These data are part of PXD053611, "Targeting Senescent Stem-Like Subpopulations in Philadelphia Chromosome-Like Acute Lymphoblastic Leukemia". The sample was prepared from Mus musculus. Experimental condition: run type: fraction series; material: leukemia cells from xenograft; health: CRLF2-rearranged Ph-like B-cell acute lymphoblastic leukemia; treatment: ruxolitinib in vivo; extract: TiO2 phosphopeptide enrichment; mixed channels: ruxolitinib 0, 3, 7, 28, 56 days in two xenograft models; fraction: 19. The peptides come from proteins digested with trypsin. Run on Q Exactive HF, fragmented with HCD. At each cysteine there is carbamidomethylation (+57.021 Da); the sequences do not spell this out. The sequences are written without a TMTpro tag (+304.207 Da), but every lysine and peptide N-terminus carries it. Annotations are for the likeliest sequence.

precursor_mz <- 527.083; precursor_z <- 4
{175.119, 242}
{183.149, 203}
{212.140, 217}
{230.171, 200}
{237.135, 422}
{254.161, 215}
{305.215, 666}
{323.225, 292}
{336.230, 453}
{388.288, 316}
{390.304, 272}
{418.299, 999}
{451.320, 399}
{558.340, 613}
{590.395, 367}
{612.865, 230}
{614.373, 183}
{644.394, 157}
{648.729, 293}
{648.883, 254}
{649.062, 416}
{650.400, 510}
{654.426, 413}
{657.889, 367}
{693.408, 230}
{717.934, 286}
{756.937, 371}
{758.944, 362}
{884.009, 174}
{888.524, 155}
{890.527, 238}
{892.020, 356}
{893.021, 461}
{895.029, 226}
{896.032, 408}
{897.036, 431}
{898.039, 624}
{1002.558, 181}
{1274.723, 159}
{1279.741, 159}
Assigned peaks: 451.320 y1; 612.865 y9 2+; 717.934 y11 2+; 418.299 b1; 336.230 b3 2+; 614.373 b9 2+; 657.889 b10 2+; 693.408 b11 2+; 590.395 y2-NH3; 654.426 b3-NH3; 648.883 b10-H2O 2+; 390.304 a1; 305.215 tag ion
Hits:
- LPRPLTSSASAIRK: 0.99
Modifications: only the fixed ones
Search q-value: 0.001
Protein: PHD finger protein 14 (Phf14, Q9D4H9)